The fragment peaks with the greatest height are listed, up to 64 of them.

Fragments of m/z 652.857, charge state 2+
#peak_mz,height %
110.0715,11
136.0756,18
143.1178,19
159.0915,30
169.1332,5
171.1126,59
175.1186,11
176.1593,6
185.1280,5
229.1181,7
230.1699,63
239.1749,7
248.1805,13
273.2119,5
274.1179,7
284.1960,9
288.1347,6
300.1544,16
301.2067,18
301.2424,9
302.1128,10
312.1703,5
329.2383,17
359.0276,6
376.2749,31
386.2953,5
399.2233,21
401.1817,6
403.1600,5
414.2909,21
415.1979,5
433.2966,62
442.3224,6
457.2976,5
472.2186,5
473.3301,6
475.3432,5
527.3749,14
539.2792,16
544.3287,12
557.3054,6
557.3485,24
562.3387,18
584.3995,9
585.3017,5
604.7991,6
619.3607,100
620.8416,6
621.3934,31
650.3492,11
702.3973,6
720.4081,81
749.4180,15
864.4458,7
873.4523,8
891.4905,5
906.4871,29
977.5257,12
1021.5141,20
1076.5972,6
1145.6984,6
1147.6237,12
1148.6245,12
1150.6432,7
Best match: VALDWTGEGK[TMT6plex], secure, 99%
Mods: a TMT 6/10/11-plex tag on K10
Explained intensity: 61%
Bonds covered: 8 of 9
From protein: Aldo/keto reductase (DQK91_07495, A0A6P1ZMS0)
Precursor neutral mass: 1303.699 Da
Order not fixed by the main ion series: V1-A2
Peaks accounted for: 143.1178: a2 | 159.0915: Imm-W | 171.1126: b2 | 185.1280: internal-AL | 229.1181: internal-LD | 230.1699: whole tag | 274.1179: internal-DW-CO | 284.1960: b3 | 288.1347: internal-WT | 300.1544: internal-ALD | 302.1128: internal-DW | 376.2749: y1 | 399.2233: b4 | 403.1600: internal-DWT | 415.1979: internal-LDW | 433.2966: y2 | 544.3287: y3-H2O | 557.3054: a5 | 562.3387: y3 | 585.3017: b5 | 619.3607: y4 | 702.3973: y5-H2O | 720.4081: y5 | 906.4871: y6 | 1021.5141: y7

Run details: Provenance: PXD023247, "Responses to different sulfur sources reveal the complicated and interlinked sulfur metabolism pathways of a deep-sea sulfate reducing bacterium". This one is from Oceanidesulfovibrio marinus. Conditions of this sample: run type: fraction series; strain: CS1; material: cells. The digestion used trypsin. Mass spectrometer Q Exactive Plus, fragmentation HCD.